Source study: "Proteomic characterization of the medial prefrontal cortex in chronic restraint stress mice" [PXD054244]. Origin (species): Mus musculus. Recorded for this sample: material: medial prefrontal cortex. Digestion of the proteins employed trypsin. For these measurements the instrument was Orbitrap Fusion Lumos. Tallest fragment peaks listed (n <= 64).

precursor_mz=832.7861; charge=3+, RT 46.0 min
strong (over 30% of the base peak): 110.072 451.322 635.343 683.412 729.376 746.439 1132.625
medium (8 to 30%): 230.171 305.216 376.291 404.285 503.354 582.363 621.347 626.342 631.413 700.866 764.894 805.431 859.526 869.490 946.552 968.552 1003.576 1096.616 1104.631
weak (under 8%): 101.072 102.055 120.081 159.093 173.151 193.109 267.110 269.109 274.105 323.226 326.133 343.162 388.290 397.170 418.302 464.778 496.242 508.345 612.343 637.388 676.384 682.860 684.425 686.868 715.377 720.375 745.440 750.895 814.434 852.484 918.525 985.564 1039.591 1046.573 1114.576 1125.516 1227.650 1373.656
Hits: {"(tmtpro)-VVQDLSGEHMGAVWTMK(tmtpro)": "very high"}
Modified residues: a TMTpro tag on the N-terminus and a TMTpro tag on K17 | Elemental formula: C98[13C]14H180N24[15N]4O31S2 | Precursor error: +8.1 ppm | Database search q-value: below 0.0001 | Protein's organism: Mus musculus | Order taken from the database: none
Fragment assignments: 101.07 immonium Q, 102.06 immonium E, 110.07 immonium H, 159.09 immonium W, 267.11 internal-EH, 269.11 internal-HM, 274.11 internal-SGE, 305.22 cleaved tag, 343.16 internal-VQD, 376.29 a1, 397.17 internal-HMGA, 404.29 b1, 451.32 y1, 503.35 b2, 582.36 y2, 626.34 b9-18^2, 631.41 b3, 635.34 b9^2, 682.86 y9^2, 683.41 y3, 700.87 b10^2, 720.38 b11-18^2, 729.38 b11^2, 746.44 b4, 764.89 b12^2, 805.43 b13-18^2, 814.43 b13^2, 859.53 b5, 869.49 y4, 946.55 b6, 968.55 y5, 985.56 b7-18, 1003.58 b7, 1039.59 y6, 1096.62 y7, 1104.63 a8, 1132.63 b8, 1227.65 y8